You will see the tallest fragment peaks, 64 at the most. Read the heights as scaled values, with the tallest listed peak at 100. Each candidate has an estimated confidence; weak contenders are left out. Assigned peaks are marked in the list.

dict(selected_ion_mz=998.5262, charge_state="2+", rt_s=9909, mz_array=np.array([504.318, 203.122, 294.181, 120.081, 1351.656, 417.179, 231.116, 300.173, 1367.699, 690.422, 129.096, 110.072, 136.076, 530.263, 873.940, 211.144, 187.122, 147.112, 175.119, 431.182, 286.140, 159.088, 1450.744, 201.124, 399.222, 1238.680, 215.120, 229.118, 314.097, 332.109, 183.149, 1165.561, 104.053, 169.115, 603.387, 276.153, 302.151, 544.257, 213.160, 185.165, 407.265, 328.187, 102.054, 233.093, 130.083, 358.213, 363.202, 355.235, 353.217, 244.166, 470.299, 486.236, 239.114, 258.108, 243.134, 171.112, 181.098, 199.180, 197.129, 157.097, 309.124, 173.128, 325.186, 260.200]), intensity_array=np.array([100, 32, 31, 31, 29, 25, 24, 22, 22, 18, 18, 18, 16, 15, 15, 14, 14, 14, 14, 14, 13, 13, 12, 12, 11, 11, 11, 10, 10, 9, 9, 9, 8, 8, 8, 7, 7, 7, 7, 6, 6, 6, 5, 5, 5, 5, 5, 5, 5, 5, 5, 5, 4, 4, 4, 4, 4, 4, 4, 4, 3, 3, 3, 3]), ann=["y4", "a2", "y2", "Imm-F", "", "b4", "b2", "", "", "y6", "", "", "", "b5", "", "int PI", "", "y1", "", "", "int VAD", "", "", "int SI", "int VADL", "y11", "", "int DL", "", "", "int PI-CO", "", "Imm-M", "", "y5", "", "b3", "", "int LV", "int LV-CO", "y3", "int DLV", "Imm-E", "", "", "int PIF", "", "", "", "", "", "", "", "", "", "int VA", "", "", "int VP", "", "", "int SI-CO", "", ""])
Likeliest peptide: MVADLVENSFSISVPIFK
Match probability: 99%
Competing matches: none found
Calculated mass: 1995.0387 Da
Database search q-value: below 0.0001
Protein: Vigilin (HDLBP, P81021)
Position in protein: 572-589
Taxon: Gallus gallus
Observed mass: 1995.038 Da
Order taken from the database: M1-V2, V6-E7, N8-I12

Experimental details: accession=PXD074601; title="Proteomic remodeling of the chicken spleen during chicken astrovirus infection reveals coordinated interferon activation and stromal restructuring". Sample origin: Gallus gallus. Sample details: strain: specific-pathogen-free White Leghorn; material: spleen; time: 4 days post-infection. The digesting enzyme was trypsin. Recorded on Q Exactive.